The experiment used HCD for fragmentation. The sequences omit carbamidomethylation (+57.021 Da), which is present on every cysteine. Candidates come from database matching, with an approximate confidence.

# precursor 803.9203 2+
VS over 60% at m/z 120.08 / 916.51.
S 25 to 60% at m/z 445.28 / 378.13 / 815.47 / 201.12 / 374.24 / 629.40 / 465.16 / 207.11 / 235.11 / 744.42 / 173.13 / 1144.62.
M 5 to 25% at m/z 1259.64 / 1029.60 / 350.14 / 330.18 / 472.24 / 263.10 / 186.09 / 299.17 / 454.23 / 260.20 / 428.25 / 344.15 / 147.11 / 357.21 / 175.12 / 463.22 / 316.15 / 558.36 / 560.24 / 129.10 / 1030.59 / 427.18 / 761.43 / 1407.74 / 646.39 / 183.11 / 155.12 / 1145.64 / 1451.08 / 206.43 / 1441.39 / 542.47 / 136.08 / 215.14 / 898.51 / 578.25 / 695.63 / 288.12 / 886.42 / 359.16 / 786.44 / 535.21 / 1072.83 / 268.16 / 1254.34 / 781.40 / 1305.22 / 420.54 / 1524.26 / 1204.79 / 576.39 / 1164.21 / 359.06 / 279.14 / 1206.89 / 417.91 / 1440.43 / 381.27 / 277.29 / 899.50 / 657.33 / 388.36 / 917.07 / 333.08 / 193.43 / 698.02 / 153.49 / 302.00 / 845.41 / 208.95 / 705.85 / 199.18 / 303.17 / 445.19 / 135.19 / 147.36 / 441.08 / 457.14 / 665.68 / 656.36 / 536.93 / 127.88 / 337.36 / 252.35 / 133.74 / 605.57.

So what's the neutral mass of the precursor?
1605.826 Da. Working: subtract the proton mass 1.00728 from the m/z, then multiply by 2.

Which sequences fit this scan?
LSFDDLTADALANLK
Estimated confidence: very high, 99%

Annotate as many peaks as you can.
120.08 (imm. F), 129.10 (y1-H2O), 147.11 (y1), 173.13 (a2), 183.11 (b2-H2O), 186.09 (internal AN), 201.12 (b2), 207.11 (internal SF-CO), 215.14 (internal LT), 235.11 (internal SF), 260.20 (y2), 263.10 (internal FD), 288.12 (internal TAD), 299.17 (internal LAN), 330.18 (b3-H2O), 344.15 (internal DDL), 350.14 (internal SFD), 357.21 (y3-NH3), 359.16 (internal TADA), 374.24 (y3), 378.13 (internal FDD), 428.25 (y4-NH3), 445.28 (y4), 463.22 (b4), 465.16 (internal SFDD), 558.36 (y5), 560.24 (b5-H2O), 578.25 (b5), 629.40 (y6), 744.42 (y7), 815.47 (y8), 845.41 (b8-H2O), 898.51 (y9-H2O), 916.51 (y9), 1029.60 (y10), 1144.62 (y11), 1259.64 (y12)

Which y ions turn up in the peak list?
y1, y2, y3, y4, y5, y6, y7, y8, y9, y10, y11 and y12.